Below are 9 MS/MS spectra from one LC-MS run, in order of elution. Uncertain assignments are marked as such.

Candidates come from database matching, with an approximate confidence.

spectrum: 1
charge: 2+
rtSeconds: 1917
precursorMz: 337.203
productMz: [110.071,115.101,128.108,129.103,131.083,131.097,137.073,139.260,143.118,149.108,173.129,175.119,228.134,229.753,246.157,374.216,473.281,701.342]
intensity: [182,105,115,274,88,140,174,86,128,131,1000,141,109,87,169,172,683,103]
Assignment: SLVAGAR
Conf.: strong
Not ruled out: none in contention
Elemental formula: C28H52N10O9
Share of listed intensity explained: 58%
Residues whose order the peaks leave open: S1-L2, A4-G5
Fragment assignments:
173.129	a2
473.281	y5
374.216	y4
246.157	y2
175.119	y1
228.134	int VAG

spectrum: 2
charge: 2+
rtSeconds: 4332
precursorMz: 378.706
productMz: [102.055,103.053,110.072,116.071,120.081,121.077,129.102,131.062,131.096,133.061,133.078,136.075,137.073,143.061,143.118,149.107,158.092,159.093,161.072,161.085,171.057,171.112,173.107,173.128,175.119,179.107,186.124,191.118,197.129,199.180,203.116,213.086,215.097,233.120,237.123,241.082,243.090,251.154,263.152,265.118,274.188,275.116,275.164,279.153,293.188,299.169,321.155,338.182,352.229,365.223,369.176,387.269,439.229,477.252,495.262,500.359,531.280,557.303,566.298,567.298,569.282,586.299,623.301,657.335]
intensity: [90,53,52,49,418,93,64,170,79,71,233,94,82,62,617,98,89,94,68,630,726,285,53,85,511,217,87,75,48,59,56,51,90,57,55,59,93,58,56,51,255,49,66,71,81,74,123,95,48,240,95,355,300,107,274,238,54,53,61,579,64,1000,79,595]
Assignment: not identified

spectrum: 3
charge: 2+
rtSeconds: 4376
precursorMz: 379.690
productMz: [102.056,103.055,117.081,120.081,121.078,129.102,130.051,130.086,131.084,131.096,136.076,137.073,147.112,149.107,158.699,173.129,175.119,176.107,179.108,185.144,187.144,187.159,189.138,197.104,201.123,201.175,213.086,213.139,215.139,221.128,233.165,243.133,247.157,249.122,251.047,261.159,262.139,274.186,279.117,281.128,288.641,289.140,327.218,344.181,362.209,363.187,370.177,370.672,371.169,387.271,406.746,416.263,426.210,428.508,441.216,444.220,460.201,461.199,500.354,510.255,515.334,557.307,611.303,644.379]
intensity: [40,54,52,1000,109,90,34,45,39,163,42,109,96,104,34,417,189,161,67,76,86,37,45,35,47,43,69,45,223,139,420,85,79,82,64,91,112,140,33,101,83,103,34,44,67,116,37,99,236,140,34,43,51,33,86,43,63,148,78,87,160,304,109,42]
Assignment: no reliable match

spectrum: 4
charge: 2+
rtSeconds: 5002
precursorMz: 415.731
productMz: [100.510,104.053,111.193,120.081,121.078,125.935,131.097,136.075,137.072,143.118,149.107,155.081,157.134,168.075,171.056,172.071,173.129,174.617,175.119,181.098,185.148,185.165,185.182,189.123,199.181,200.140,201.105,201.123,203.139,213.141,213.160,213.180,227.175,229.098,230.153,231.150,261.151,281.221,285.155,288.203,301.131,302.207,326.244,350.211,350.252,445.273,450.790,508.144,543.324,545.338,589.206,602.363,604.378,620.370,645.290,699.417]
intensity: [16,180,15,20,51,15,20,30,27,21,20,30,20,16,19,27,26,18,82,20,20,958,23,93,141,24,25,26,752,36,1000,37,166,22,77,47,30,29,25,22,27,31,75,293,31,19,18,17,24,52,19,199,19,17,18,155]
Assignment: MPGGSILR
Conf.: moderate
Not ruled out: none in contention
Fragment assignments:
350.211	y7^2+
602.363	y6
104.053	M immonium
699.417	y7
175.119	y1
545.338	y5
201.105	a2
288.203	y2
229.098	b2

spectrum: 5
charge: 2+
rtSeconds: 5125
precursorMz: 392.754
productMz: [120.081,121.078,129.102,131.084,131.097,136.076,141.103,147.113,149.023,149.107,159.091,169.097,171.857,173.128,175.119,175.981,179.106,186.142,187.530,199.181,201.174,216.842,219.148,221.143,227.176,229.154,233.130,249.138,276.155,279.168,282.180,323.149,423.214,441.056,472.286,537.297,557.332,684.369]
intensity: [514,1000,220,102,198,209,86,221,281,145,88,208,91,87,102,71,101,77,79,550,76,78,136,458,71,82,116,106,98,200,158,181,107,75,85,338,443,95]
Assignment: unknown

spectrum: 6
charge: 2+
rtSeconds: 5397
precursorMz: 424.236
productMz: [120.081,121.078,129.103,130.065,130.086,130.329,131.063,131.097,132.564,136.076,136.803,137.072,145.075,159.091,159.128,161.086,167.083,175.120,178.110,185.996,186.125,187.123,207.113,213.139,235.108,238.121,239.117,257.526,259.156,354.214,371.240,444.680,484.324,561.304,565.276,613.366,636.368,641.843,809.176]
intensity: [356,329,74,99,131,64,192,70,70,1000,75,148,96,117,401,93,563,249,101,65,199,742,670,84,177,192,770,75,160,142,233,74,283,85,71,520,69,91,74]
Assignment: AYELPVR
Conf.: moderate
Not ruled out: none in contention
Fragment assignments:
136.076	Y immonium
207.113	a2
613.366	y5
484.324	y4
175.120	y1
371.240	y3
235.108	b2
354.214	y3-NH3

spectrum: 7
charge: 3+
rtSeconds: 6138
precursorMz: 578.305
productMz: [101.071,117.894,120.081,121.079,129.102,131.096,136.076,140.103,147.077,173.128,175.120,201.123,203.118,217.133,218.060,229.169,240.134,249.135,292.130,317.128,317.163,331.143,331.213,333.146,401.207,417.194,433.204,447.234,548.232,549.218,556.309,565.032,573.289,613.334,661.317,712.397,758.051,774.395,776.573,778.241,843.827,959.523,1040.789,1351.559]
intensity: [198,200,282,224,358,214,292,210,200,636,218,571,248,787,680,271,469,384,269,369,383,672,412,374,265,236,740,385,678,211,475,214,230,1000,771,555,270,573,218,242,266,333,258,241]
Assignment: VTVSKDDTIILDGGGDK
Conf.: strong
Not ruled out: none in contention
Elemental formula: C73H125N19O29
Share of listed intensity explained: 27%
Residues whose order the peaks leave open: V1-T2, V3-I9, G13-K17
Fragment assignments:
661.317	y7
433.204	y5
548.232	y6
173.128	a2
774.395	y8
201.123	b2
129.102	y1-H2O
959.523	b9
Probable co-eluting peptide: GC(cam)LLVGPPGTGK (2+), giving b2 218.060, b3 331.143, y6 556.309, y7 613.334, y8 712.397

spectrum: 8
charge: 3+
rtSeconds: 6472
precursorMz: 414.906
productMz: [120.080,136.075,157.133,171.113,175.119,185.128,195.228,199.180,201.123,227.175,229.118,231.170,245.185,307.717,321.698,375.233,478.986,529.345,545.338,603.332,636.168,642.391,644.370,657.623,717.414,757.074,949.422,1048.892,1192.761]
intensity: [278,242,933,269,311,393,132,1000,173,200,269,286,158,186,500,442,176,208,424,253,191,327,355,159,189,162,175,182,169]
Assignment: LIESSAPGIISR
Conf.: strong
Not ruled out: none in contention
Elemental formula: C54H95N15O18
Share of listed intensity explained: 37%
Residues whose order the peaks leave open: E3-A6, G8-I9, I10-S11
Fragment assignments:
199.180	a2
321.698	y6^2+
375.233	y3
545.338	y5
642.391	y6
175.119	y1
227.175	b2

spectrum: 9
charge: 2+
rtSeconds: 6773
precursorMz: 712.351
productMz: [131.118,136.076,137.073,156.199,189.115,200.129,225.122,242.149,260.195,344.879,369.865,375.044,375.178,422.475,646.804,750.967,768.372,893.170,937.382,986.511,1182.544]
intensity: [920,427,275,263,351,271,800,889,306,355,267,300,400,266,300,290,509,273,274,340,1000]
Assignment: unknown

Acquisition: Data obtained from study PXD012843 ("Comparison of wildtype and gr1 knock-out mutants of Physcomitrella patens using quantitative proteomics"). Species of origin: Physcomitrium patens. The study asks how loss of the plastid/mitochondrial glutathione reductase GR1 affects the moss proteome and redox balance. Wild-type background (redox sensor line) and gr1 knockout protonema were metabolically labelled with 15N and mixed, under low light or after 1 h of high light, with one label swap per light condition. The sample: material: protonema; treatment: low light; mixed genotypes: wild type background (plastid roGFP2 sensor line) and gr1 knockout. Protein digestion was performed with trypsin. The instrument in this experiment was Q Exactive; ions were fragmented by HCD.